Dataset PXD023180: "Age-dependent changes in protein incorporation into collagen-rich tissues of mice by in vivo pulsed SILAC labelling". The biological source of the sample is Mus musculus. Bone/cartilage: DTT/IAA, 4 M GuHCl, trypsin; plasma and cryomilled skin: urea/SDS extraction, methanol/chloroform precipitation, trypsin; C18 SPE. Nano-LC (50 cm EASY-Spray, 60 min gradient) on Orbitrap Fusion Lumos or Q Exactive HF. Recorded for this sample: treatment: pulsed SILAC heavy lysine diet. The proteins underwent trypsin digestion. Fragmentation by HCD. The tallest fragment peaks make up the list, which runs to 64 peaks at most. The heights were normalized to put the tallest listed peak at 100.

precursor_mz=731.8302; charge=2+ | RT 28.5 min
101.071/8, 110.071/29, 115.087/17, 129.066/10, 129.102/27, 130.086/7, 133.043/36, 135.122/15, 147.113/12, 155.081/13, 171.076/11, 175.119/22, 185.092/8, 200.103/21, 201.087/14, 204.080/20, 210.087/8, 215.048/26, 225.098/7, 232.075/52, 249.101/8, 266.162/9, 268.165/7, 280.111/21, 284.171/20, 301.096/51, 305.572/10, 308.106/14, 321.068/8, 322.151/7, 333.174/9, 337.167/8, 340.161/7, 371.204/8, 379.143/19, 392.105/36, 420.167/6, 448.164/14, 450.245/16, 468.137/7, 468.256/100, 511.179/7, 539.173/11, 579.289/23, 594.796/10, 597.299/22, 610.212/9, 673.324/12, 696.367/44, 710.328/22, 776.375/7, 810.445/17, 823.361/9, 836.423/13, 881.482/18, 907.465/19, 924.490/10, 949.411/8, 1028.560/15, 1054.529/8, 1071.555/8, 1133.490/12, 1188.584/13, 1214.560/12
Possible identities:
1. AC(cam)C(cam)FAR(cit)VEPSHK (confidence 90%)
PTMs: carbamidomethylation on C2, carbamidomethylation on C3 and citrullination on R6
Precursor error: -2.4 ppm
Matched intensity: 60%
Bonds covered: 10 of 11
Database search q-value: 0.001
From protein: Sarcoplasmic/endoplasmic reticulum calcium ATPase 1 (Atp2a1, Q8R429)
Protein positions: 673-684
Residues the ladder does not order: A1-C2
Assigned peaks:
147.113 y1
284.171 y2
371.204 y3
468.256 y4
597.299 y5
696.367 y6
924.490 y8
1071.555 y9
232.075 b2
392.105 b3
539.173 b4
610.212 b5
129.102 y1-H2O
130.086 y1-NH3
266.162 y2-H2O
450.245 y4-H2O
579.289 y5-H2O
836.423 y7-NH3
907.465 y8-NH3
1054.529 y9-NH3
1214.560 y10-NH3
204.080 a2
511.179 a4
185.092 int. PS
225.098 int. SH
280.111 int. C(cam)F-CO
308.106 int. C(cam)F
321.068 int. C(cam)C(cam)
322.151 int. PSH
379.143 int. C(cam)FA
468.137 int. C(cam)C(cam)F
110.071 Imm-H
133.043 Imm-C(cam)